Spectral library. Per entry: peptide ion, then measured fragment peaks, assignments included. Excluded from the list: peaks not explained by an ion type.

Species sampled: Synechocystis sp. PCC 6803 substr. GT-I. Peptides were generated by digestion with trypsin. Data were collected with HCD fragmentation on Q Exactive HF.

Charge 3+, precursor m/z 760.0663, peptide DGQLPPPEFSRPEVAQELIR
173.056 6 b2
175.119 4 y1
186.087 2 int GQ
195.113 1 int PP
273.119 1 a3
283.104 5 b3-H2O
301.114 31 b3
386.202 1 a4
414.198 5 b4
591.273 3 b6-NH3
722.898 2 y12^2
787.416 1 y13^2
828.499 1 y7
835.947 12 y14^2
875.962 2 y15-NH3^2
884.473 18 y15^2
923.994 1 y16-H2O^2
924.489 5 y16-NH3^2
933.000 100 y16^2
989.541 8 y17^2
1054.591 2 y9
Posterior probability: 0.99

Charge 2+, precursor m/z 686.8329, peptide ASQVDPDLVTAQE
101.071 100 Imm-Q
141.066 7 b2-H2O
148.060 27 y1
159.076 12 b2
258.109 64 y2-H2O
259.093 55 y2-NH3
269.125 25 b3-H2O
276.119 61 y2
287.135 35 b3
301.150 16 int TAQ
326.171 33 int PDL
328.115 9 int DPD
330.129 13 y3-NH3
343.161 15 int QVD
347.157 14 y3
386.203 19 b4
425.240 22 int PDLV
430.193 9 y4-H2O
431.176 8 y4-NH3
441.198 14 int DPDL
448.204 21 y4
501.230 20 b5
526.289 9 int PDLVT
547.273 9 y5
597.326 9 int PDLVTA
808.385 8 b8-H2O
826.395 27 b8
872.440 12 y8
925.464 16 b9
Posterior probability: 0.99

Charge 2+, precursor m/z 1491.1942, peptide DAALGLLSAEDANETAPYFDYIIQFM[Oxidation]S
235.075 18 y2-H2O
242.150 21 int IQ
253.085 54 y2
258.109 23 b3
295.112 40 int FM[Oxidation]
355.236 14 int IIQ
382.144 21 y3-H2O
400.154 100 y3
423.170 21 int QFM[Oxidation]
426.165 17 int YFD
428.215 37 b5
510.203 67 y4-H2O
523.218 77 int PYFD
528.212 37 y4
536.254 18 int IQFM[Oxidation]
541.299 66 b6
636.368 15 b7-H2O
641.295 34 y5
654.384 39 b7
686.282 54 int PYFDY
741.414 15 b8
794.439 17 b9-H2O
799.366 71 int PYFDYI
941.494 17 b10
1056.523 9 b11
1127.563 15 b12
1370.644 25 b14
1439.667 38 y11
1524.720 21 b16-H2O
1525.712 36 b16-NH3
Posterior probability: 0.99

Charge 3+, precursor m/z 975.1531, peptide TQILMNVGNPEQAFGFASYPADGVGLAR
205.097 3 int FG
219.113 2 int AF
227.103 4 int PE
230.114 22 b2
246.156 3 y2
276.135 3 int AFG
284.124 2 int PAD
343.198 18 b3
345.157 2 int MNV
352.166 2 int FGF
355.161 13 int PEQ
416.262 6 y4
426.198 6 int PEQA
428.238 12 y9^2
456.282 9 b4
509.770 3 y10^2
572.352 26 y6
573.271 2 int PEQAF
587.322 5 b5
630.287 3 int PEQAFG
684.339 3 b6-NH3
687.381 5 y7
701.366 4 b6
758.417 5 y8
783.410 6 b7-NH3
800.434 13 b7
840.431 3 b8-NH3
855.469 100 y9
954.473 7 b9-NH3
971.497 8 b9
976.978 3 y19^2
1018.532 25 y10
1105.564 42 y11
1176.601 27 y12
1197.598 3 b11
1323.670 8 y13
1362.676 3 y14-H2O
1379.668 3 b13-NH3
1380.690 25 y14
1396.693 5 b13
1527.758 9 y15
1598.800 5 y16
Posterior probability: 0.99